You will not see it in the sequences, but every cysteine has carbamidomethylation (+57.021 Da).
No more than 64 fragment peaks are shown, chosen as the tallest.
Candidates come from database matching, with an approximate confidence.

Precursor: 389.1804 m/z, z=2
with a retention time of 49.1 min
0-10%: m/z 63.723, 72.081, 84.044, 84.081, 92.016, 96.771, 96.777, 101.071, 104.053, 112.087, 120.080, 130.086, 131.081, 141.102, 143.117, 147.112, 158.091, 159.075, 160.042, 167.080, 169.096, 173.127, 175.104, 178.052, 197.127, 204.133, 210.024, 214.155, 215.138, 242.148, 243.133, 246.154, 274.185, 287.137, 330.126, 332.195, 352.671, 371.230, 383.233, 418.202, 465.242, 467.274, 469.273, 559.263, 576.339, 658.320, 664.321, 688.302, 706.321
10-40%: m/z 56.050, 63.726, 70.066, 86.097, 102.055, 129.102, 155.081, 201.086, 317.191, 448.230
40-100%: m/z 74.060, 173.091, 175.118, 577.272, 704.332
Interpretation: AEEMAAR (99%)
Chemical formula: C30H52N10O12S
Monoisotopic mass: 776.3487 Da
Precursor mass error: -3.1 ppm
Bonds covered: 6 of 6
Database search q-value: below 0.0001
Observed mass: 776.346 Da
Peak annotations: 175.118 = y1 +R, 246.154 = y2 +A, 317.191 = y3 +A, 448.230 = y4 +M, 577.272 = y5 +E, 706.321 = y6 +E, 201.086 = b2 +AE, 330.126 = b3 +E, 158.091 = y1-NH3, 559.263 = y5-H2O, 688.302 = y6-H2O, 173.091 = a2, 84.044 = Imm-E-H2O, 102.055 = Imm-E, 104.053 = Imm-M, 112.087 = Imm-R-NH3

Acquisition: Recorded for this sample: organism: Synechococcus; treatment: cyanophage infection. The protease here was trypsin. Note that the data were acquired on Q Exactive with HCD fragmentation.